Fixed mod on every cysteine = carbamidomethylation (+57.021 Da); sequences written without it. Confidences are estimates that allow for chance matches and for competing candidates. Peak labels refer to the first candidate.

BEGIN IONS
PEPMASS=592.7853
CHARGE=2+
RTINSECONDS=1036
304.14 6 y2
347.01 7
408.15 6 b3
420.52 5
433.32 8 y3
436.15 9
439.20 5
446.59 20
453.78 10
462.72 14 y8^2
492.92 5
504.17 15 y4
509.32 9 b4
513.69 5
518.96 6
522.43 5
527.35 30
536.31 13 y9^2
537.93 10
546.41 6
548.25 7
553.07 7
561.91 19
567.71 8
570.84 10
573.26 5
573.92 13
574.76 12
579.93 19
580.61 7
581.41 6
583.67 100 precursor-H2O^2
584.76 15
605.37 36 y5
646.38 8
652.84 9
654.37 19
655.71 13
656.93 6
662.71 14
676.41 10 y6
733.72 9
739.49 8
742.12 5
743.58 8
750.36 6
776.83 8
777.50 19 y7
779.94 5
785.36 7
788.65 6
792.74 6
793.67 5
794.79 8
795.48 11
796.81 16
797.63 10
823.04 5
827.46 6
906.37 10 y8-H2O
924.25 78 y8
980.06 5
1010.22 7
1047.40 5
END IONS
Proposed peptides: {"IFM(ox)TATAEER": "very high, 99%"}
Precursor mass error: +1.5 ppm
Explained intensity: 41%
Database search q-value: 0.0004
From protein: Cytidylate kinase (cmk, A0A2T5ILL2)
Protein positions: 144-153
Species: Trichococcus patagoniensis
Observed mass: 1183.556 Da

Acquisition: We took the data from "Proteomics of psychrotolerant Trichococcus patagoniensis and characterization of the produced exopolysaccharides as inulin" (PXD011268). The sample derives from Trichococcus patagoniensis. Conditions of this sample: strain: DSM 18806T; material: cells; treatment: growth at 30 °C; extract: French press lysate, in-gel tryptic digest; fraction: gel slice c. Digestion enzyme: trypsin. Run on LTQ Orbitrap, fragmented with CID. Expect fragment mass errors of up to 0.5 m/z.